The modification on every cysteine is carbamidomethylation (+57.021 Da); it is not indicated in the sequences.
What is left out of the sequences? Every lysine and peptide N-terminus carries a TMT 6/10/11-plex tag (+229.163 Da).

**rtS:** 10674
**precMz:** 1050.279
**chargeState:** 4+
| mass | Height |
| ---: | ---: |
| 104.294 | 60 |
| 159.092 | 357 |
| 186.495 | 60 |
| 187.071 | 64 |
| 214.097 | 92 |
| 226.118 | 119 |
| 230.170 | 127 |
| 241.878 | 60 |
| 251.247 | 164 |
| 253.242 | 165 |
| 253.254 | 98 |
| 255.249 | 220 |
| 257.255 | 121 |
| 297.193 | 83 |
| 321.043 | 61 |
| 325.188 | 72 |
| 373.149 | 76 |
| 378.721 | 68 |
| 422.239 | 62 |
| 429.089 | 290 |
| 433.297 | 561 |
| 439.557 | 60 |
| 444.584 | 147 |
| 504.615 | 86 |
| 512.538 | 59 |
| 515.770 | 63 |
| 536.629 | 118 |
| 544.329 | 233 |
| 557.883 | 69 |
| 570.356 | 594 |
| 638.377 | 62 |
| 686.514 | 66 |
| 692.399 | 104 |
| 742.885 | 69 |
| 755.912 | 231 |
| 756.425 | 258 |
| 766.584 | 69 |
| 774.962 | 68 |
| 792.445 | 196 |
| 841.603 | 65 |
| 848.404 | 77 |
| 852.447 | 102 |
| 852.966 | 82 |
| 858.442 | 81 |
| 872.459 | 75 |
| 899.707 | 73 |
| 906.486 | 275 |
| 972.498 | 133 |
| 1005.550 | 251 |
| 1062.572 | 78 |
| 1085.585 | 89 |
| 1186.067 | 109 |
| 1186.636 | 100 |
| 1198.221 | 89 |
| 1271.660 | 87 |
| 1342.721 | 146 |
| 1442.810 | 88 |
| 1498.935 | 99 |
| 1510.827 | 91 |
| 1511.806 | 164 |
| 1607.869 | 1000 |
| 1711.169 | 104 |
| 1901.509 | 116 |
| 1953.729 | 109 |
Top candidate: NTVFTNVGETSDGGVWWEGLDPPPAGVTLTDWHGK, probability 0.90
Calculated mass: 4197.0849 Da | Bond coverage: 15 of 34 | Order taken from the database: N1-V3, F4-T5, E9-D21, P24-A25, G26-V27, T30-D31, G34-K35
Labelled peaks:
| m/z | ion |
|---|---|
| 433.297 | y2 |
| 570.356 | y3 |
| 756.425 | y4 |
| 378.721 | y4^2 |
| 972.498 | y6 |
| 1085.585 | y7 |
| 1186.636 | y8 |
| 1342.721 | y10 |
| 1510.827 | y12 |
| 755.912 | y12^2 |
| 1607.869 | y13 |
| 536.629 | y13^3 |
| 852.966 | y14^2 |
| 544.329 | b3 |
| 792.445 | b5 |
| 906.486 | b6 |
| 1005.550 | b7 |
| 1062.572 | b8 |
| 187.071 | internal-GE |
| 226.118 | internal-PAG |
| 325.188 | internal-PAGV |
| 373.149 | internal-WEG |
| 422.239 | internal-PPAGV |
| 159.092 | immonium W |
| 230.170 | whole tag |

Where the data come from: Organism of origin: Cyprinodon variegatus. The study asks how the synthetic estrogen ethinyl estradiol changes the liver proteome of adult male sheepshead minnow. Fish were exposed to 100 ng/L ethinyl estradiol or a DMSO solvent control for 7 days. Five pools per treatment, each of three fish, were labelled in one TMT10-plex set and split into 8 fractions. Sample details: run type: fraction series; material: liver; sex: male; TMT mix: 5 ethinyl estradiol 100 ng/L pools and 5 solvent control (DMSO) pools; time: 7 days exposure. The digesting enzyme was trypsin. Spectra from LTQ Orbitrap Elite.